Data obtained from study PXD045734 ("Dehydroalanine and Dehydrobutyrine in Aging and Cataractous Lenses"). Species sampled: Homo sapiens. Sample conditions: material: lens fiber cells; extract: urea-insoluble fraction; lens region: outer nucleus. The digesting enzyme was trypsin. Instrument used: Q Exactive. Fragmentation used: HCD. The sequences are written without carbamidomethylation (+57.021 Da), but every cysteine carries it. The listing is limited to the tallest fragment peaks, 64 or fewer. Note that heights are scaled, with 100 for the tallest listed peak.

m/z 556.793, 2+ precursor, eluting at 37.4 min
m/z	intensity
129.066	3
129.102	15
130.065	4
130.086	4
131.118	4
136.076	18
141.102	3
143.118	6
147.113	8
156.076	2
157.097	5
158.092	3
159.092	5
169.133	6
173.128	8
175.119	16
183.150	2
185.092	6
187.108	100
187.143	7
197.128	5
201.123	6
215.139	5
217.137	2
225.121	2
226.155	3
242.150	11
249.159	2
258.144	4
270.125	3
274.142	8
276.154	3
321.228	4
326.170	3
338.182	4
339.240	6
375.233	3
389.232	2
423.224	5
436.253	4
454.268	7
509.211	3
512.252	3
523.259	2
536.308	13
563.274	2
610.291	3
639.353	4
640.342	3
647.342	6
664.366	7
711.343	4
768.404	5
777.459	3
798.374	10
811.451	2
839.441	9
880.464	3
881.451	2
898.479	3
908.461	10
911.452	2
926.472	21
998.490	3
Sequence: KPIDWGAASPA
Confidence: 0.99
Formula: C51H77N13O15 | Monoisotopic mass: 1111.5662 Da | Bond coverage: 7 of 10 | Protein match: Gamma-crystallin S (CRYGS, P22914)
Fragment assignments:
187.108: y2 +PA
274.142: y3 +S
226.155: b2 +KP
339.240: b3 +I
454.268: b4 +D
640.342: b5 +W
768.404: b7 +GA
839.441: b8 +A
926.472: b9 +S
321.228: b3-H2O
436.253: b4-H2O
908.461: b9-H2O
811.451: a8
898.479: a9
129.066: int GA
157.097: int SP-CO
185.092: int SP
326.170: int PID
512.252: int PIDW
159.092: immonium W